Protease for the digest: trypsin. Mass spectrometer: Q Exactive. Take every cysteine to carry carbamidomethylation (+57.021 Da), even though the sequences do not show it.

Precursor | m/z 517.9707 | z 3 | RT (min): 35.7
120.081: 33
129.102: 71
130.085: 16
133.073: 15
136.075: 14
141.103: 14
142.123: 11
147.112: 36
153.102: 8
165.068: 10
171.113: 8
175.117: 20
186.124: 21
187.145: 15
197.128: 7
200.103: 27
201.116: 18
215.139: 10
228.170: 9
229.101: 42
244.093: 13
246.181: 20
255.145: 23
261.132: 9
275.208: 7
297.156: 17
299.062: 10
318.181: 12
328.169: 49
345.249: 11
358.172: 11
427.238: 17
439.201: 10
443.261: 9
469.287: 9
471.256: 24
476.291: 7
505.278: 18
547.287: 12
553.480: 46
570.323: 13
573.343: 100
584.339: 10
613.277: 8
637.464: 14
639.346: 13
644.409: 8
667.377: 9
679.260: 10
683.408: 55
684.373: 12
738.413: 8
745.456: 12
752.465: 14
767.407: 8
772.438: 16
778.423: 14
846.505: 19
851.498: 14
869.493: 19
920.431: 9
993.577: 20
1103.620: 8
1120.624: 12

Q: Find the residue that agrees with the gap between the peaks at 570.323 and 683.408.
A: The spacing comes out at 113.085. That corresponds to leucine or isoleucine (L/I), residue mass 113.084.

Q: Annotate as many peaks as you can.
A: y5 = 573.343, y1-H2O = 129.102, b7 = 683.408, internal-PMV = 328.169, y1 = 147.112, y2 = 246.181, y8 = 869.493, internal-PMVV = 427.238, internal-PAQ = 297.156, y1-NH3 = 130.085, y7 = 772.438, b9 = 851.498, b6 = 570.323, y6-NH3 = 684.373, y3 = 345.249, internal-GKGD = 358.172, y2-H2O = 228.170, y4 = 476.291

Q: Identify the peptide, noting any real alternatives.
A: VLGKGDLPAQPMVVK
Estimated confidence: very high, 99%
Likely interfering peptide: LTVDQFTTNGVVKK, 3+, precursor 517.29. Ions: b2 = 215.139, y2 = 275.208, y6 = 644.409, y7 = 745.456, y8 = 846.505, y9 = 993.577